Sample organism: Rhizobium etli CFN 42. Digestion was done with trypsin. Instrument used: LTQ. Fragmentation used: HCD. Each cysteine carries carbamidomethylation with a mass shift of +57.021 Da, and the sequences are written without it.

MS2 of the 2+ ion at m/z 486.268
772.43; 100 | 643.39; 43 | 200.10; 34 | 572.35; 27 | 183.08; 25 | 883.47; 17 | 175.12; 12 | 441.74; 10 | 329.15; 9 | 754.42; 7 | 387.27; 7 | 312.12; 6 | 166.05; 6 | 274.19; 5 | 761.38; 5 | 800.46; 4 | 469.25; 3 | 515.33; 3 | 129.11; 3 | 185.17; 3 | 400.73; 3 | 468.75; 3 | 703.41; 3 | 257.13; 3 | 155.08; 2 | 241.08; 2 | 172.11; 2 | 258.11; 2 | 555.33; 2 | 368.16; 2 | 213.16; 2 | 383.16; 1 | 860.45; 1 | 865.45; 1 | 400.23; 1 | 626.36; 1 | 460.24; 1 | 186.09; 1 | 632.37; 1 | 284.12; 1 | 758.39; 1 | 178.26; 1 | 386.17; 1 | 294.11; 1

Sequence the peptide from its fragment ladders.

The precursor's neutral mass is 970.521 Da, given m/z 486.268 and charge 2+.

y series from the C-terminal end, starting value H2O + H+ (19.018):
y1 175.12: +156.10 = R
y2 274.19: +99.07 = V
y3 387.27: +113.08 = L/I
y4 515.33: +128.06 = Q
y5 572.35: +57.02 = G
y6 643.39: +71.04 = A
y7 772.43: +129.04 = E
MH+ exceeds the last y ion by 199.10, corresponding to a gap, perhaps A + Q

b series, N-terminal end first, starting from the mass of a proton (1.007):
b2 200.10: +199.09 = a gap, perhaps A + Q
b3 329.15: +129.05 = E

Combined: [gap 199.09]EAGQLVR. These steps give only the mass of each gap. Leu and Ile weigh the same, so both are written L.

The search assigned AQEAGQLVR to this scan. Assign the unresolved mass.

- AQ: calculated 199.096, observed 199.09
Its calculated mass is 970.520 Da, and the precursor gives 970.521.

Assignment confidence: 0.99
Fragment matches: y7 (772.43) | y6 (643.39) | b2 (200.10) | y5 (572.35) | b2-NH3 (183.08) | y8-NH3 (883.47) | y1 (175.12) | y8-H2O++ (441.74) | b3 (329.15) | y7-H2O (754.42) | y3 (387.27) | b3-NH3 (312.12) | y2 (274.19) | y4 (515.33) | internal LV-CO (185.17) | internal AGQ (257.13) | a2 (172.11) | internal QE (258.11) | y5-NH3 (555.33) | internal LV (213.16) | b4-NH3 (383.16) | y6-NH3 (626.36) | internal GQ (186.09) | internal QEAG (386.17)